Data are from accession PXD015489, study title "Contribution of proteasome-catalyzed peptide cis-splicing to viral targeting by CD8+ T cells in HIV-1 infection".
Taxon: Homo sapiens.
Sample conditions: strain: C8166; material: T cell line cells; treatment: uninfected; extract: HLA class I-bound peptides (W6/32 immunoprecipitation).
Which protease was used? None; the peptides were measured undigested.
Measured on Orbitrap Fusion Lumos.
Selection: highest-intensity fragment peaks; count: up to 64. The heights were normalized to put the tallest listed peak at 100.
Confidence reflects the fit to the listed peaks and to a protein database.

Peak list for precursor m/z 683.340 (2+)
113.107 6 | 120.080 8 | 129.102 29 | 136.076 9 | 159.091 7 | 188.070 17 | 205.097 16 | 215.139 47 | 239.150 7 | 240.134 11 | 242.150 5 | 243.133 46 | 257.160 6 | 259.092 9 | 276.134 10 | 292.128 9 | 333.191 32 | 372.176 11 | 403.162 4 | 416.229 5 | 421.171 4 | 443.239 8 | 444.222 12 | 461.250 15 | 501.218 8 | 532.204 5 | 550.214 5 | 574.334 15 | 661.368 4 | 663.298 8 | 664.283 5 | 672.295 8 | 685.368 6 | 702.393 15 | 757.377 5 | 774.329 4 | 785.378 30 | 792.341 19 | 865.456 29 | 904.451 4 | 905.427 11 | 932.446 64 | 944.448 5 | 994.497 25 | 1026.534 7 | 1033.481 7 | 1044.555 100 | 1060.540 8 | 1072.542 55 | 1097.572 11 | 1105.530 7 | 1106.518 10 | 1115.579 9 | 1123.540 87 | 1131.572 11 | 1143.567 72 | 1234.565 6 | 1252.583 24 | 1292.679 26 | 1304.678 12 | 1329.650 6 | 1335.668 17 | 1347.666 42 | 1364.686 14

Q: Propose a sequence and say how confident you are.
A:
1. LEEEYQIQKW - 0.99

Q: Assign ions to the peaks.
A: 136.076 is Y immonium | 159.091 is W immonium | 205.097 is y1 | 215.139 is a2 | 242.150 is internal-QI | 243.133 is b2 | 257.160 is internal-QK | 259.092 is internal-EE | 292.128 is internal-YQ | 333.191 is y2 | 372.176 is b3 | 403.162 is internal-EYQ-H2O | 421.171 is internal-EYQ | 443.239 is y3-H2O | 444.222 is y3-NH3 | 461.250 is y3 | 501.218 is b4 | 550.214 is internal-EEYQ | 574.334 is y4 | 664.283 is b5 | 685.368 is y5-NH3 | 702.393 is y5 | 774.329 is b6-H2O | 792.341 is b6 | 865.456 is y6 | 905.427 is b7 | 994.497 is y7 | 1033.481 is b8 | 1105.530 is y8-H2O | 1106.518 is y8-NH3 | 1123.540 is y8 | 1143.567 is b9-H2O | 1234.565 is y9-H2O | 1252.583 is y9

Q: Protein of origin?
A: ATP synthase mitochondrial F1 complex assembly factor 2 (ATPAF2, Q8N5M1), residues 239 to 248.

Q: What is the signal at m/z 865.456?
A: mz=865.456; ion=y6; description=the last 6 residues (YQIQKW), charge 1+